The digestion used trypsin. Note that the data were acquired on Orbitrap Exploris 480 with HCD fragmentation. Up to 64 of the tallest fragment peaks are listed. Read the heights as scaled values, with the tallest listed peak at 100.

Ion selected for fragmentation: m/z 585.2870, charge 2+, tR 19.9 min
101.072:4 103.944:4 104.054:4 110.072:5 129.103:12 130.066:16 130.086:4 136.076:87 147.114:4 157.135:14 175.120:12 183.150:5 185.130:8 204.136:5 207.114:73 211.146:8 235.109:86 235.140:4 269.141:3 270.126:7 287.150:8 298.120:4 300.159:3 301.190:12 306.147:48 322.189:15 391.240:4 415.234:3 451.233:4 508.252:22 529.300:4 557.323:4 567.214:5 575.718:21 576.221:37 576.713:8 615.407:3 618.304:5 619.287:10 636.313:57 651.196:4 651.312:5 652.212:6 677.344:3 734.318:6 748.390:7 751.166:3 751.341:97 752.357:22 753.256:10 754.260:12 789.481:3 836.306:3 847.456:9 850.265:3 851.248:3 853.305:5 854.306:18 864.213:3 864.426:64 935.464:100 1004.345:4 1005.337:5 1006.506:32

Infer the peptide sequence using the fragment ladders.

The precursor ion at m/z 585.2870 carries charge 2+, so its neutral mass is 1168.559 Da.

Series: y; read from: C-terminus; start: water plus a proton (19.018):
y1 175.120: +156.102 = R
y2 322.189: +147.069 = F
y3 451.233: +129.044 = E
y4 508.252: +57.019 = G
y5 636.313: +128.061 = Q
y6 751.341: +115.028 = D
y7 864.426: +113.085 = L/I
y8 935.464: +71.038 = A
y9 1006.506: +71.042 = A
Gap from the last y ion to MH+: 163.06 = Y

b ladder, starting at 1.007 for a proton, read from the N-terminus:
b2 235.109: +234.102 = maybe A + Y, or F + S, or H + P; order not shown
b3 306.147: +71.038 = A

The match is the peptide YAALDQGEFR. Its calculated mass is 1168.551 Da. The steps do not tell L from I, so the letters chosen there are not shown by the ladders.

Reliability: 99%
Annotated peaks: y1 175.120; y2 322.189; y3 451.233; y4 508.252; y5 636.313; y6 751.341; y7 864.426; y8 935.464; y9 1006.506; b2 235.109; b3 306.147; y5-H2O 618.304; y5-NH3 619.287; y6-NH3 734.318; a2 207.114; internal AL-CO 157.135; internal AL 185.130; internal ALD 300.159; immonium Q 101.072; immonium Y 136.076